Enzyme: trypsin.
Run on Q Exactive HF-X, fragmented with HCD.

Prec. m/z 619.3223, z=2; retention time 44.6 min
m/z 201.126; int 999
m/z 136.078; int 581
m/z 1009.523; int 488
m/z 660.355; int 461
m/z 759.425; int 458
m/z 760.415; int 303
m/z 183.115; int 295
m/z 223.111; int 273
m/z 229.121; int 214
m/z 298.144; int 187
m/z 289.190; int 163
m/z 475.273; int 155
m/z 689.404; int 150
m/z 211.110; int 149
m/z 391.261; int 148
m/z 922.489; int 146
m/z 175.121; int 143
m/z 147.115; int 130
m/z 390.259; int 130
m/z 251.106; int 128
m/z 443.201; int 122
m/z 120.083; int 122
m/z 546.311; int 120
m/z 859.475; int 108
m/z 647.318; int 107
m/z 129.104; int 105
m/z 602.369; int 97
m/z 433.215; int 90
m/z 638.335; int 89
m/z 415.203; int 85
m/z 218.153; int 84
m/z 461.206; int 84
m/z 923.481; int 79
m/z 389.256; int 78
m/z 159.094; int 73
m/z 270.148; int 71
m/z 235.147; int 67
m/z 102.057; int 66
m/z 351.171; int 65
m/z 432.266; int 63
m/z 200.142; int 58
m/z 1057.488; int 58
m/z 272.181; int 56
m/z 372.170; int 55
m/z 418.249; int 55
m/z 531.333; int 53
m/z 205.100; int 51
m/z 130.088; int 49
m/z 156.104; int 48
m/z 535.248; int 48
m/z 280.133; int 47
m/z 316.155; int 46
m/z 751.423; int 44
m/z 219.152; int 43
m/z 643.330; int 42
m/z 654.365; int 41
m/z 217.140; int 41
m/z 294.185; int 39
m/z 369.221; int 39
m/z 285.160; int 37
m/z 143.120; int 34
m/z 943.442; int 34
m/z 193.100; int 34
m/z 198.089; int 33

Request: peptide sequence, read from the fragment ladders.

The precursor at m/z 619.3223 with charge 2+ has a neutral mass of 1236.630 Da.

Reading from the C-terminal end, the y series starts at water plus a proton (19.018):
y1 147.115: +128.097 = K
y2 218.153: +71.038 = A
y3 289.190: +71.037 = A
y4 475.273: +186.083 = W
y5 546.311: +71.038 = A
y6 660.355: +114.044 = N
y7 759.425: +99.070 = V
y8 922.489: +163.064 = Y
y9 1009.523: +87.034 = S
From the last y ion to the intact peptide (MH+): 228.11 = a gap (could be D + L/I, or E + V, in either order)

Take a proton (1.007) as the start and read the b series from the N-terminus:
b2 229.121: +228.114 = a gap (could be D + L/I, or E + V, in either order)
b3 316.155: +87.034 = S

From these steps alone: (228.114 Da)SYVNAWAAK.

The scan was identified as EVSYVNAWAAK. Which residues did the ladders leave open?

Gap 228.114 -> EV (228.111)
Whole peptide: calculated 1236.614 Da, measured 1236.630.

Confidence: 0.99
Peak assignments: [(201.126, "a2"), (136.078, "imm(Y)"), (1009.523, "y9"), (660.355, "y6"), (759.425, "y7"), (223.111, "SY-CO internal"), (229.121, "b2"), (298.144, "b3-H2O"), (289.190, "y3"), (475.273, "y4"), (211.110, "b2-H2O"), (922.489, "y8"), (147.115, "y1"), (251.106, "SY internal"), (546.311, "y5"), (129.104, "y1-H2O"), (218.153, "y2"), (461.206, "b4-H2O"), (159.094, "imm(W)"), (102.057, "a1"), (200.142, "y2-H2O"), (372.170, "NAW internal"), (130.088, "y1-NH3"), (316.155, "b3"), (643.330, "y6-NH3"), (285.160, "VNA internal")]